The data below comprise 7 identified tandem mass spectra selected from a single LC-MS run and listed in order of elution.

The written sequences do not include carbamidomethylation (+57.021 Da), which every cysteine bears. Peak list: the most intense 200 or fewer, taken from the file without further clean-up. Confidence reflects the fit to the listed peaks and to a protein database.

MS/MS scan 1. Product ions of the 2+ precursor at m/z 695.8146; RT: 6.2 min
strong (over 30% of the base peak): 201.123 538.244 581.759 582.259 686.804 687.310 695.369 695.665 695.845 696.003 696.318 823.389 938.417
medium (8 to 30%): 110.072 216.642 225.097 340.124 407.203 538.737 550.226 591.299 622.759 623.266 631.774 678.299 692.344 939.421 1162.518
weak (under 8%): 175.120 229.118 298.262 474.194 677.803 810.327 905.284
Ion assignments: 110.072 (Imm-H), 201.123 (a2), 225.097 (internal SH), 229.118 (b2), 340.124 (internal SHD), 538.244 (y8++), 550.226 (b5-H2O), 581.759 (y9++), 582.259 (y9++ iso1), 591.299 (y4), 622.759 (b10++), 623.266 (b10++ iso1), 686.804 (precursor-H2O++), 687.310 (precursor-H2O++ iso1), 692.344 (y5), 823.389 (y6), 938.417 (y7), 939.421 (y7 iso1), 1162.518 (y9)
Assignment: EVSHDMTCQRK (almost certain, 99%)

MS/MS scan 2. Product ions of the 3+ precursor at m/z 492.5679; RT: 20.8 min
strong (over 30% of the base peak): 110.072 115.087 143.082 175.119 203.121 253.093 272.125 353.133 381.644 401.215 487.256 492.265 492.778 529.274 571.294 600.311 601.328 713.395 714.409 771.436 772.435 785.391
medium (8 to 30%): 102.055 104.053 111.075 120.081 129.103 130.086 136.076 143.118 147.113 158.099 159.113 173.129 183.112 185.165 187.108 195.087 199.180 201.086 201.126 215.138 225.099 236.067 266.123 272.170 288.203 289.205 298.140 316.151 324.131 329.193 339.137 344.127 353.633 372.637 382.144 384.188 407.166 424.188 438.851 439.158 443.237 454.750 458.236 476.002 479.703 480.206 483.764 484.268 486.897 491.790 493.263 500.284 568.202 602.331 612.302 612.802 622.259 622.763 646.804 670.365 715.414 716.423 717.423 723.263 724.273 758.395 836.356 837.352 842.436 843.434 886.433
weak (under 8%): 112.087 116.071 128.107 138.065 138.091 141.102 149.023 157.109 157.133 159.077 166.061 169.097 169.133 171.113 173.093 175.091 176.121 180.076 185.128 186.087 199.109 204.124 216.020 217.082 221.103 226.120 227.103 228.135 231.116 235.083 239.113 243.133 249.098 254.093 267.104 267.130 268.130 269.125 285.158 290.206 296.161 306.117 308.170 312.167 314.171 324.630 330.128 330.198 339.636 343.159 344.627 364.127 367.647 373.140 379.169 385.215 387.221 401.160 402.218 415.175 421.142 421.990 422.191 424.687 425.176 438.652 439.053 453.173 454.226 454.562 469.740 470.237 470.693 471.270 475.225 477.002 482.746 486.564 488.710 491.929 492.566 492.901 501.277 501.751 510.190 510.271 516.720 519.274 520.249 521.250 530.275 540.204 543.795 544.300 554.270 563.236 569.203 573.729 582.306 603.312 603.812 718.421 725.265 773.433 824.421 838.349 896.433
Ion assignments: 102.055 (Imm-E), 110.072 (Imm-H), 111.075 (Imm-H iso1), 112.087 (Imm-R-NH3), 157.109 (y1-H2O), 175.119 (y1), 176.121 (y1 iso1), 225.099 (a2), 235.083 (b2-H2O), 253.093 (b2), 306.117 (b3-H2O), 308.170 (internal HGL), 324.131 (b3), 344.127 (b6-H2O++), 344.627 (b6-H2O++ iso1), 353.133 (b6++), 353.633 (b6++ iso1), 372.637 (b7-H2O++), 373.140 (b7-H2O++ iso1), 381.644 (b7++), 382.144 (b7++ iso1), 384.188 (y3-NH3), 401.215 (y3), 402.218 (y3 iso1), 421.142 (b4-H2O), 439.158 (b4), 453.173 (internal HADE), 454.226 (y12+++), 454.562 (y12+++ iso1), 454.750 (y8++), 479.703 (b9-H2O++), 480.206 (b9-H2O++ iso1), 486.564 (precursor-H2O+++), 486.897 (precursor-NH3+++), 488.710 (b9++), 492.566 (precursor+++), 500.284 (y4), 510.271 (y9-H2O++), 519.274 (y9++), 540.204 (a5), 568.202 (b5), 569.203 (b5 iso1), 601.328 (y5), 602.331 (y5 iso1), 612.302 (y11++), 612.802 (y11++ iso1), 714.409 (y6), 715.414 (y6 iso1), 771.436 (y7), 772.435 (y7 iso1), 773.433 (y7 iso2)
Assignment: DHADEHGLTVPER (almost certain, 99%)

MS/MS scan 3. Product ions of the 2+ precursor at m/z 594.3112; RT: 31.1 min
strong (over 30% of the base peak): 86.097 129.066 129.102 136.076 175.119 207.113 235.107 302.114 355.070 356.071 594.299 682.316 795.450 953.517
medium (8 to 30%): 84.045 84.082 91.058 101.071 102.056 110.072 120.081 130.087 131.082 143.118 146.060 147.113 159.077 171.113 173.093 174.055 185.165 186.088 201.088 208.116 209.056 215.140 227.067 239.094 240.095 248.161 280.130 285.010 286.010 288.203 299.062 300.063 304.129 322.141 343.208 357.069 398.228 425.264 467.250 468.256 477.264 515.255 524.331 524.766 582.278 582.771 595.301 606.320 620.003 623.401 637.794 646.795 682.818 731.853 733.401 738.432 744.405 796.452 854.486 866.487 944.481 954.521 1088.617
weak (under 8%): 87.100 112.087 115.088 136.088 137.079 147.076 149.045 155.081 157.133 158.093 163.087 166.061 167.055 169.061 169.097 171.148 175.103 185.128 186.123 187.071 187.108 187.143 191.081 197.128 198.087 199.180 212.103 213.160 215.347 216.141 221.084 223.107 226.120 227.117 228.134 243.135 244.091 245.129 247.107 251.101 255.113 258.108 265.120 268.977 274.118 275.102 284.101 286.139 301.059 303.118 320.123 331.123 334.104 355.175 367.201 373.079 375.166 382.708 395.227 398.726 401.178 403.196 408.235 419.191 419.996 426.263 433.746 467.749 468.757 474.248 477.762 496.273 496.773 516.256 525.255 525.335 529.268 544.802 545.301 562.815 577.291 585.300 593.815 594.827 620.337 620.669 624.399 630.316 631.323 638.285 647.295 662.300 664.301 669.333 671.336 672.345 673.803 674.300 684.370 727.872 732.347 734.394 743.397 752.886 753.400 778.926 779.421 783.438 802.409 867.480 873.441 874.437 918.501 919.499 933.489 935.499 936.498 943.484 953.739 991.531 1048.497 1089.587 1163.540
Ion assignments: 86.097 (Imm-L/I), 87.100 (Imm-L/I iso1), 110.072 (Imm-H), 112.087 (Imm-R-NH3), 136.076 (Imm-Y), 137.079 (Imm-Y iso1), 158.093 (y1-NH3), 175.119 (y1), 207.113 (a2), 208.116 (a2 iso1), 235.107 (b2), 244.091 (internal AGD), 288.203 (y2), 304.129 (b3-H2O), 322.141 (b3), 331.123 (internal SAGD), 375.166 (b4-H2O), 398.228 (y7++), 398.726 (y7++ iso1), 408.235 (y3-NH3), 425.264 (y3), 426.263 (y3 iso1), 433.746 (y8++), 477.264 (y9++), 477.762 (y9++ iso1), 524.331 (y4), 525.335 (y4 iso1), 623.401 (y5), 624.399 (y5 iso1), 664.301 (b7), 738.432 (y6), 795.450 (y7), 796.452 (y7 iso1), 866.487 (y8), 936.498 (y9-NH3), 953.517 (y9), 954.521 (y9 iso1)
Assignment: AYSAGDVVHLR (almost certain, 99%)

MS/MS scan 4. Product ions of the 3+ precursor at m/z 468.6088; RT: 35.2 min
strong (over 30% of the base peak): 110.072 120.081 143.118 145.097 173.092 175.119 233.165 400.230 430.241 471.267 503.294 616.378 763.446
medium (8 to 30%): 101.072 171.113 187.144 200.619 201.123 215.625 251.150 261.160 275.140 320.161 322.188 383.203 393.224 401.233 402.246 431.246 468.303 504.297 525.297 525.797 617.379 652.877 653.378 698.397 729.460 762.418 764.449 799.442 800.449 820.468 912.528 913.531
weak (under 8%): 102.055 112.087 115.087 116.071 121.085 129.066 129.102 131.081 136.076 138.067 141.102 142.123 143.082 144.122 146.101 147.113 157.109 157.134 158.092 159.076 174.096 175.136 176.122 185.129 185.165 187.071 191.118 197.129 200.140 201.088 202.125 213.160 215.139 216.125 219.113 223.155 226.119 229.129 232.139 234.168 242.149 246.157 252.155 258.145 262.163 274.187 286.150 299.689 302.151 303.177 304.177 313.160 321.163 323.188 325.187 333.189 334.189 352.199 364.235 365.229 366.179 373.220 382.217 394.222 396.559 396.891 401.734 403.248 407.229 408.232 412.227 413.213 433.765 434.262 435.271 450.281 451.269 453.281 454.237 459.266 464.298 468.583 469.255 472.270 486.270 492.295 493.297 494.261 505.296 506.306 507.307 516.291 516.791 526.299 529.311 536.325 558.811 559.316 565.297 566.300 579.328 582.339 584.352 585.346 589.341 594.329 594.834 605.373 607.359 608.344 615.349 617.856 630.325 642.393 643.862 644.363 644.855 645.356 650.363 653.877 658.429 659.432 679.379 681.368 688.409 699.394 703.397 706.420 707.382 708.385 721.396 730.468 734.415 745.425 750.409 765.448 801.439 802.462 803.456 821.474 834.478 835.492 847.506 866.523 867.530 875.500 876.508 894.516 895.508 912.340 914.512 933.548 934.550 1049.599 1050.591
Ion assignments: 101.072 (Imm-Q), 110.072 (Imm-H), 112.087 (Imm-R-NH3), 143.118 (a2), 144.122 (a2 iso1), 157.109 (y1-H2O), 158.092 (y1-NH3), 171.113 (b2), 175.119 (y1), 176.122 (y1 iso1), 200.619 (y3++), 242.149 (b3), 286.150 (y2-NH3), 303.177 (y2), 322.188 (internal ALH), 323.188 (internal ALH iso1), 334.189 (internal HLT-H2O), 352.199 (internal HLT), 364.235 (internal LHL), 382.217 (y3-H2O), 383.203 (y3-NH3), 393.224 (internal AALH), 400.230 (y3), 401.233 (y3 iso1), 435.271 (internal ALHL), 454.237 (y4-NH3), 464.298 (a5), 471.267 (y4), 472.270 (y4 iso1), 492.295 (b5), 493.297 (b5 iso1), 516.291 (y9-H2O++), 516.791 (y9-H2O++ iso1), 525.297 (y9++), 525.797 (y9++ iso1), 526.299 (y9++ iso2), 584.352 (y5), 605.373 (b6), 608.344 (y11-H2O++), 615.349 (b12++), 643.862 (y12-H2O++), 644.363 (y12-NH3++), 652.877 (y12++), 653.378 (y12++ iso1), 653.877 (y12++ iso2), 681.368 (y6-NH3), 688.409 (b7-H2O), 698.397 (y6), 699.394 (y6 iso1), 706.420 (b7), 799.442 (y7), 800.449 (y7 iso1), 802.462 (b8-H2O), 820.468 (b8), 821.474 (b8 iso1), 894.516 (y8-H2O), 895.508 (y8-NH3), 912.528 (y8), 913.531 (y8 iso1), 933.548 (b9), 934.550 (b9 iso1)
Assignment: VAALHLTNIAPQR (almost certain, 99%)
Another precursor seems to contribute: TAFITGVAR (2+), giving 173.092 (b2), 246.157 (y2), 320.161 (b3), 402.246 (y4), 503.294 (y5), 616.378 (y6), 763.446 (y7), 834.478 (y8)

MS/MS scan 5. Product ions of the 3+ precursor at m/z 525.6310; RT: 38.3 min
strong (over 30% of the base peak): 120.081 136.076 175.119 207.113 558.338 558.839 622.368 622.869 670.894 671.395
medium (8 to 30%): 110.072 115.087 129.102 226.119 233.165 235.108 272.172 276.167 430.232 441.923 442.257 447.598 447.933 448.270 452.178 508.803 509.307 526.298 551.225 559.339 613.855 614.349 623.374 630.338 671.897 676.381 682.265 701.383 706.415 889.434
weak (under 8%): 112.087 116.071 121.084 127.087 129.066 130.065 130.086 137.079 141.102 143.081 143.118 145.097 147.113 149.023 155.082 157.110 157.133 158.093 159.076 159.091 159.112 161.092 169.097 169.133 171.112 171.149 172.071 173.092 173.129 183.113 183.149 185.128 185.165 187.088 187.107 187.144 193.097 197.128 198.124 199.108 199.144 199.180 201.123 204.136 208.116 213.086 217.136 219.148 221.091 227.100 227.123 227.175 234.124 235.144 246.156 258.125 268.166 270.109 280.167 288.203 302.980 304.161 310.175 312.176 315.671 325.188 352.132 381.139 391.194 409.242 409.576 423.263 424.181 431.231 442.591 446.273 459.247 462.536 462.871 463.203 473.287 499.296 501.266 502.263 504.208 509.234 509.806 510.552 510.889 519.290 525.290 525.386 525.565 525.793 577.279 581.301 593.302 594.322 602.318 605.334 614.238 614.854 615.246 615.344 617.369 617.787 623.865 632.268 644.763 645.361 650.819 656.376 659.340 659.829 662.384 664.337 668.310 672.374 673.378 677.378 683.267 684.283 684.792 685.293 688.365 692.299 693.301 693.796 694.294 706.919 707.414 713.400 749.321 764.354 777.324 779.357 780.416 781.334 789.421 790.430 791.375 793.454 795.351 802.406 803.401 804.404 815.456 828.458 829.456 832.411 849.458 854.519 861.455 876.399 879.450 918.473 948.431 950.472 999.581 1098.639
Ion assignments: 112.087 (Imm-R-NH3), 127.087 (internal PG-CO), 136.076 (Imm-Y), 137.079 (Imm-Y iso1), 141.102 (internal AP-CO), 143.118 (internal VA-CO), 155.082 (internal PG), 157.110 (y1-H2O), 157.133 (internal AL-CO), 158.093 (y1-NH3), 169.097 (internal AP), 171.112 (internal VA), 175.119 (y1), 185.128 (internal AL), 193.097 (internal GY-CO), 198.124 (internal PQ-CO), 207.113 (a2), 208.116 (a2 iso1), 221.091 (internal GY), 226.119 (internal PQ), 227.123 (internal PQ iso1), 235.108 (b2), 246.156 (y2), 304.161 (a3), 325.188 (internal PQV), 431.231 (internal PGYL), 447.598 (y12+++), 447.933 (y12+++ iso1), 448.270 (y12+++ iso2), 473.287 (y8++), 502.263 (internal PGYLA), 508.803 (y9++), 509.307 (internal PQVAL), 558.338 (y10++), 558.839 (y10++ iso1), 559.339 (y10++ iso2), 613.855 (y11-NH3++), 622.368 (y11++), 622.869 (y11++ iso1), 623.374 (y11++ iso2), 662.384 (y12-NH3++), 670.894 (y12++), 671.395 (y12++ iso1), 671.897 (y12++ iso2), 676.381 (y6), 706.415 (y13++), 706.919 (y13++ iso1), 815.456 (y7-NH3), 999.581 (y9-NH3), 1098.639 (y10-NH3)
Assignment: YAPQVALRPGYLAR (almost certain, 99%)

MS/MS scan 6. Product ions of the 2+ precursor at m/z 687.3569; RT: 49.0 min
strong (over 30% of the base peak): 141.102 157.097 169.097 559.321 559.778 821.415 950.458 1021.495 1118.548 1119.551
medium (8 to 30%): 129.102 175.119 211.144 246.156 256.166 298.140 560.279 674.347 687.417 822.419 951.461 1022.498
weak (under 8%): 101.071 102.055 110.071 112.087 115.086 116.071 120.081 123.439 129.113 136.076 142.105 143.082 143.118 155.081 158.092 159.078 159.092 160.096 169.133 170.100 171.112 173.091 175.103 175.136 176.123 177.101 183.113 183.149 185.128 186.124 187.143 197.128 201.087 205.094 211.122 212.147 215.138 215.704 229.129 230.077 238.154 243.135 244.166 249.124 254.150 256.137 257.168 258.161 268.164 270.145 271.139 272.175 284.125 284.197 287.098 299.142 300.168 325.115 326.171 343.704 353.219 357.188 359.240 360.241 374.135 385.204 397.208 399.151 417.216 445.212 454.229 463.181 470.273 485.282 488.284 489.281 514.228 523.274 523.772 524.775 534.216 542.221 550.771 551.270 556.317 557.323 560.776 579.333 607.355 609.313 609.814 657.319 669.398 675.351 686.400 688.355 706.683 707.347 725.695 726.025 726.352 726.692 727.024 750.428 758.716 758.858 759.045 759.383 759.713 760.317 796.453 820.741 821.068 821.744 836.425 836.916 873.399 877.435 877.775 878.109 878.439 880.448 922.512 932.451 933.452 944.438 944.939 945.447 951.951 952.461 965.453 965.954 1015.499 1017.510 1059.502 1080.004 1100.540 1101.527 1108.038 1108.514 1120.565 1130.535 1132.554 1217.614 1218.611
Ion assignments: 102.055 (Imm-E), 112.087 (Imm-R-NH3), 120.081 (Imm-F), 129.102 (a2), 129.113 (Imm-R), 141.102 (internal PA-CO), 142.105 (internal PA-CO iso1), 157.097 (b2), 158.092 (y1-NH3), 169.097 (internal PA), 169.133 (internal VP-CO), 170.100 (internal PA iso1), 173.091 (internal AE-CO), 175.119 (y1), 176.123 (y1 iso1), 185.128 (internal IA), 197.128 (internal VP), 201.087 (internal AE), 215.138 (internal EI-CO), 229.129 (y2-NH3), 238.154 (b3-H2O), 243.135 (internal EI), 246.156 (y2), 256.166 (b3), 257.168 (b3 iso1), 268.164 (internal VPA), 298.140 (internal PAE), 299.142 (internal PAE iso1), 353.219 (b4), 359.240 (y3), 360.241 (y3 iso1), 397.208 (internal VPAE), 463.181 (internal AEFD), 470.273 (y4-H2O), 488.284 (y4), 550.771 (y10-H2O++), 551.270 (y10-H2O++ iso1), 559.321 (y5), 559.778 (y10++), 560.279 (y10++ iso1), 560.776 (y10++ iso2), 609.313 (y11++), 609.814 (y11++ iso1), 657.319 (y6-NH3), 674.347 (y6), 675.351 (y6 iso1), 821.415 (y7), 822.419 (y7 iso1), 932.451 (y8-H2O), 933.452 (y8-H2O iso1), 950.458 (y8), 951.461 (y8 iso1), 952.461 (y8 iso2), 1021.495 (y9), 1022.498 (y9 iso1), 1100.540 (y10-H2O), 1101.527 (y10-NH3), 1118.548 (y10), 1119.551 (y10 iso1), 1217.614 (y11), 1218.611 (y11 iso1)
Assignment: GVVPAEFDAEIAR (almost certain, 99%)

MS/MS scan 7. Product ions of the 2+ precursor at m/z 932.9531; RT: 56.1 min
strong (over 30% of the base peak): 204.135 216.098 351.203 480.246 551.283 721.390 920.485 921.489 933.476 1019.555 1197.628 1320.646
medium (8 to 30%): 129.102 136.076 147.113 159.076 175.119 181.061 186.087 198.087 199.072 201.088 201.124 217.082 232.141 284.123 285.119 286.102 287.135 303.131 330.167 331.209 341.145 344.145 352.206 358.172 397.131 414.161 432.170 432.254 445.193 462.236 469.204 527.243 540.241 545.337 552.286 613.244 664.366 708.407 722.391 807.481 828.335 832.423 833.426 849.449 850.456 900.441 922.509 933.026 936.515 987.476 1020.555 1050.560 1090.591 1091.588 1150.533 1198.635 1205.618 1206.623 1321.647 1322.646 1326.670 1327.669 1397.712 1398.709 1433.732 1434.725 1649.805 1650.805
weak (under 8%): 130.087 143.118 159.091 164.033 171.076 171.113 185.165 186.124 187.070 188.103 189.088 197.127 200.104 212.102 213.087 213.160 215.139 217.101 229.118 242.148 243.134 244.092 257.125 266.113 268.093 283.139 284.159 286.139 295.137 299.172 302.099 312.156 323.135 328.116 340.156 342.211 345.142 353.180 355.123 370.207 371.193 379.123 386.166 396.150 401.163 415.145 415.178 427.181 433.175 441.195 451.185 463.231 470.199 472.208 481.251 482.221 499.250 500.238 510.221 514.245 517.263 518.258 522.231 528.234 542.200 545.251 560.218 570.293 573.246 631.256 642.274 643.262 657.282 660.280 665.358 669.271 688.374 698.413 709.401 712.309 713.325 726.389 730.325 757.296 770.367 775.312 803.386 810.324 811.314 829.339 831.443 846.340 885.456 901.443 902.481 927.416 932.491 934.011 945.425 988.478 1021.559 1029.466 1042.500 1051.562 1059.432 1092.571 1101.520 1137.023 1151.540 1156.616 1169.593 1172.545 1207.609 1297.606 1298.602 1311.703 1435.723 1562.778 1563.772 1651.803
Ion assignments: 129.102 (y1-H2O), 130.087 (y1-NH3), 143.118 (internal AV-CO), 147.113 (y1), 159.076 (internal DA-CO), 171.113 (internal AV), 186.087 (internal QG), 186.124 (y2-H2O), 187.070 (internal DA), 188.103 (a2), 189.088 (internal SE-CO), 198.087 (b2-H2O), 199.072 (b2-NH3), 200.104 (internal AQ), 201.088 (internal AE), 201.124 (internal LD-CO), 204.135 (y2), 215.139 (internal EL-CO), 216.098 (b2), 217.082 (internal SE), 217.101 (b2 iso1), 229.118 (internal LD), 242.148 (internal AVA), 243.134 (internal EL), 257.125 (internal AQG), 285.119 (b3-H2O), 286.102 (b3-NH3), 286.139 (internal DAV), 299.172 (internal VAQ), 302.099 (internal DDA), 303.131 (b3), 312.156 (internal SEL-H2O), 330.167 (internal SEL), 344.145 (internal LDD), 345.142 (internal QSE), 351.203 (y3), 352.206 (y3 iso1), 370.207 (internal AVAQ), 371.193 (internal GIAE), 414.161 (b4-H2O), 415.145 (b4-NH3), 432.170 (b4), 433.175 (b4 iso1), 445.193 (internal SELD), 462.236 (y4-H2O), 480.246 (y4), 481.251 (y4 iso1), 527.243 (b5-H2O), 528.234 (b5-NH3), 551.283 (y5), 552.286 (y5 iso1), 642.274 (b6-H2O), 643.262 (b6-NH3), 660.280 (b6), 664.366 (y6), 721.390 (y7), 722.391 (y7 iso1), 757.296 (b7-H2O), 775.312 (b7), 828.335 (b8-H2O), 829.339 (b8-H2O iso1), 831.443 (y8-H2O), 832.423 (y8-NH3), 833.426 (y8-NH3 iso1), 849.449 (y8), 850.456 (y8 iso1), 902.481 (y9-H2O), 920.485 (y9), 921.489 (y9 iso1), 927.416 (b9-H2O), 945.425 (b9), 1019.555 (y10), 1020.555 (y10 iso1), 1021.559 (y10 iso2), 1090.591 (y11), 1091.588 (y11 iso1), 1205.618 (y12), 1206.623 (y12 iso1), 1320.646 (y13), 1321.647 (y13 iso1), 1322.646 (y13 iso2), 1433.732 (y14), 1434.725 (y14 iso1), 1435.723 (y14 iso2), 1562.778 (y15), 1563.772 (y15 iso1), 1649.805 (y16), 1650.805 (y16 iso1), 1651.803 (y16 iso2)
Assignment: SQSELDDAVAQGIAEFGK (almost certain, 99%)

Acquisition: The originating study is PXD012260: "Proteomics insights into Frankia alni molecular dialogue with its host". Taxon: Frankia alni ACN14a. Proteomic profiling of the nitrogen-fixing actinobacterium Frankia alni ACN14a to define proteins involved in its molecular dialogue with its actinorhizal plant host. Conditions of this sample: strain: ACN14a. Proteins were subjected to digestion with trypsin. These spectra were measured on Q Exactive.